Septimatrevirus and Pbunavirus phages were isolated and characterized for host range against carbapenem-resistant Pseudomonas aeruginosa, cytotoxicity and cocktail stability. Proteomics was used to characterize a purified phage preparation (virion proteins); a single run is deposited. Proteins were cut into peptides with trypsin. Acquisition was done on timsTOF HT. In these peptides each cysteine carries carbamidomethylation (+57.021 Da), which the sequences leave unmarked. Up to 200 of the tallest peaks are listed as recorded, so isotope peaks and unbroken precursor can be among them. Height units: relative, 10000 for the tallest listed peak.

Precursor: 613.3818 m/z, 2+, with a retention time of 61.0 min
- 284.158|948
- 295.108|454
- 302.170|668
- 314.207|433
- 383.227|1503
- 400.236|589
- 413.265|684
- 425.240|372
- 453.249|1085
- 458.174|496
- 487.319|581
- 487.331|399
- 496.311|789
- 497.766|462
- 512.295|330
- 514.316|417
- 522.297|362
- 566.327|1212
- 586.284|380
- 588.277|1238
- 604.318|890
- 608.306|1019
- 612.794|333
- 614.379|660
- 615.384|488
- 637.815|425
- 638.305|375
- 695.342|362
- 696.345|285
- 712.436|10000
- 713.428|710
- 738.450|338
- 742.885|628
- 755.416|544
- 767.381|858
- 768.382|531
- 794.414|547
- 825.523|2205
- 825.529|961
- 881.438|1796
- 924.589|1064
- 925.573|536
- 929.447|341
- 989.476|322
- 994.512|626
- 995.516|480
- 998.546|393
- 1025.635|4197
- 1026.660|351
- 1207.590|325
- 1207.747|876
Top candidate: TVTVIPQQVIK (99%)
Mass error: +4.0 ppm
Intensity explained: 55%
Measured neutral mass: 1224.749 Da
Order not fixed by the main ion series: T1-V2, P6-Q7, Q8-K11
Assigned peaks: 487.319 is y4, 712.436 is y6, 825.523 is y7, 413.265 is y7++, 924.589 is y8, 1025.635 is y9, 302.170 is b3, 514.316 is b5, 284.158 is b3-H2O, 383.227 is b4-H2O, 496.311 is b5-H2O, 314.207 is int TVI, 453.249 is int PQQV, 566.327 is int PQQVI